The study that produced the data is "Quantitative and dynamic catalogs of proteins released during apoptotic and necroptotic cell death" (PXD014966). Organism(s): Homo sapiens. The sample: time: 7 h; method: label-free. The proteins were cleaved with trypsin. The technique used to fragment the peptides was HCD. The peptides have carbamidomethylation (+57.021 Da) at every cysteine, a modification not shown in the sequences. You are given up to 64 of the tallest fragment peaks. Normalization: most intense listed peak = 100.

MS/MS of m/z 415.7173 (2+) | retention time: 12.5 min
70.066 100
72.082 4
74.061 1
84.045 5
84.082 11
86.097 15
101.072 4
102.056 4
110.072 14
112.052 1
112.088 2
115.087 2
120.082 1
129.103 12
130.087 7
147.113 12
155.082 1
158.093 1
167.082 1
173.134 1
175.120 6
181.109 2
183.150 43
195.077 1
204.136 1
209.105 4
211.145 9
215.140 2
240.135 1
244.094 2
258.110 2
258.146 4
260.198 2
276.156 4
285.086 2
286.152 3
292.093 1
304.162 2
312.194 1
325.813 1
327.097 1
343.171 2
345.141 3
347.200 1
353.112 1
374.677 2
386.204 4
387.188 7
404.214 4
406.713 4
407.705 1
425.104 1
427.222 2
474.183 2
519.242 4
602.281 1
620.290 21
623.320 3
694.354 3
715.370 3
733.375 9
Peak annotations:
| m/z | ion |
|---|---|
| 70.066 | imm. P |
| 183.150 | a2 |
| 620.290 | y5 |
| 86.097 | imm. L/I |
| 129.103 | y1-18 |
| 147.113 | y1 |
| 84.082 | imm. K-17 |
| 211.145 | b2 |
| 733.375 | y6 |
| 130.087 | y1-17 |
| 387.188 | y3-17 |
| 84.045 | imm. E-18 |
| 404.214 | y3 |
| 101.072 | imm. Q |
| 276.156 | y2 |
| 519.242 | y4 |
| 386.204 | y3-18 |
| 406.713 | precursor-18^2 |
| 102.056 | imm. E |
| 258.146 | y2-18 |
| 345.141 | int(TDQ) |
| 715.370 | y6-18 |
| 258.110 | int(QE) |
| 474.183 | int(TDQE) |
| 244.094 | int(DQ) |
| 215.140 | int(LT) |
| 427.222 | b4 |
| 74.061 | imm. T |
| 312.194 | b3 |
| 602.281 | y5-18 |
Candidates, best first:
1. PLTDQEK 0.99
Elemental formula: C35H59N9O14
Monoisotopic mass: 829.4181 Da
Precursor error: +2.3 ppm
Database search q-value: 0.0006
Protein match: Glycogen phosphorylase, liver form (PYGL, P06737)
Protein's organism: Homo sapiens
Precursor neutral mass: 829.420 Da
Order not shown by the fragments: none